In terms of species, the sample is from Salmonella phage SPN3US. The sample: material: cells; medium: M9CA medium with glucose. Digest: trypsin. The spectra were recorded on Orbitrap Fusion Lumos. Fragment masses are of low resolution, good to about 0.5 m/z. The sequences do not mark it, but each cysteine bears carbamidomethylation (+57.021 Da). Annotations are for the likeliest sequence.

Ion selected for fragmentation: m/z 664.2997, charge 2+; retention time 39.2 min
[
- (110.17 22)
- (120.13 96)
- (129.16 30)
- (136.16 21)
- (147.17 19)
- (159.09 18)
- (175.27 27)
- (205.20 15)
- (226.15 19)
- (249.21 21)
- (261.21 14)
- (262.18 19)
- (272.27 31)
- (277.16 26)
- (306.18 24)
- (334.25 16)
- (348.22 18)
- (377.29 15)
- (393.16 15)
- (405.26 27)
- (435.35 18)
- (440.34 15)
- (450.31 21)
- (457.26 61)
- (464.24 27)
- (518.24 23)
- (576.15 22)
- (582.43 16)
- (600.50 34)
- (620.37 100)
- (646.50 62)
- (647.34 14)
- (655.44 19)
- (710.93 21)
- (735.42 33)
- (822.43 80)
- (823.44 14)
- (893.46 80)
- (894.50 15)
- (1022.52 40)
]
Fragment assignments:
- y1+ +R, 175.27
- y4+ +PQG, 457.26
- y5+ +Y, 620.37
- y6+ +D, 735.42
- y7+ +S, 822.43
- y8+ +A, 893.46
- y9+ +E, 1022.52
- b2+ +TG, 159.09
- b3+ +F, 306.18
- b4+ +E, 435.35
- y4-NH3+, 440.34
- parent-H2O++, 655.44
- imm. F, 120.13
- imm. Y, 136.16
- y7+ 13C, 823.44
- y8+ 13C, 894.50
Sequence: TGFEASDYPQGR
Confidence in the match: almost certain
Next best: none close
Modified residues: none
Chemical formula: C57H82N16O21
Calculated mass: 1326.5840 Da
Error: +0.6 ppm
Intensity explained: 55%
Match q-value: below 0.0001